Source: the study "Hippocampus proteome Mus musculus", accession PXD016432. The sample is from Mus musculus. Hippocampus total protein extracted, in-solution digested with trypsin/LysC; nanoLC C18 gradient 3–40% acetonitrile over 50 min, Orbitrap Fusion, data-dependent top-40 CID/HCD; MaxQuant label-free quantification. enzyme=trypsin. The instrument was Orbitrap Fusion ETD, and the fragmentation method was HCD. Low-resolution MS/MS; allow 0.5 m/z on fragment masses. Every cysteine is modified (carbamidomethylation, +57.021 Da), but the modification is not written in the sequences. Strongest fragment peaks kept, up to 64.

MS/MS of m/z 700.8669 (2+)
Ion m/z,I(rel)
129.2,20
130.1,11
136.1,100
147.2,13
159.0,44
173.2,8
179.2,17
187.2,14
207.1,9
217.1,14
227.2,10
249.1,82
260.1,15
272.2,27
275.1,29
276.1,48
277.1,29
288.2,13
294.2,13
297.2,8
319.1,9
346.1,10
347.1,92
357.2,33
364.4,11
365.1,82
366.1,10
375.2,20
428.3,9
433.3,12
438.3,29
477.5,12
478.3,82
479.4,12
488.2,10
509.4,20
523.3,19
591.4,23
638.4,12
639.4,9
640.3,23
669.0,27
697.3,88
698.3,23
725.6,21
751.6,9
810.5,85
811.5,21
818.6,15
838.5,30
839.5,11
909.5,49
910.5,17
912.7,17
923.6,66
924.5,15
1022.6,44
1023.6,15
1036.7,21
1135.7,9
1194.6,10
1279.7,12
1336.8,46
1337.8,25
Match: [+43.0058]-YSALIIGMAYGAK
Assignment confidence: 0.90
Mods: carbamylation on the N-terminus | Elemental formula: C64H101N15O18S | Theoretical neutral mass: 1399.7170 Da | Share of listed intensity explained: 54% | Measured neutral mass: 1399.719 Da
Explained peaks:
- y1, 147.2
- y3, 275.1
- y4, 438.3
- y5, 509.4
- y6, 640.3
- y7, 697.3
- y8, 810.5
- y9, 923.6
- y10, 1036.7
- y12, 1194.6
- b1, 207.1
- b2, 294.2
- b3, 365.1
- b4, 478.3
- b5, 591.4
- b2-18, 276.1
- b3-18, 347.1
- a1, 179.2
- immonium Y, 136.1
- b3 isotope, 366.1
- b4 isotope, 479.4
- y7 isotope, 698.3
- y8 isotope, 811.5
- y9 isotope, 924.5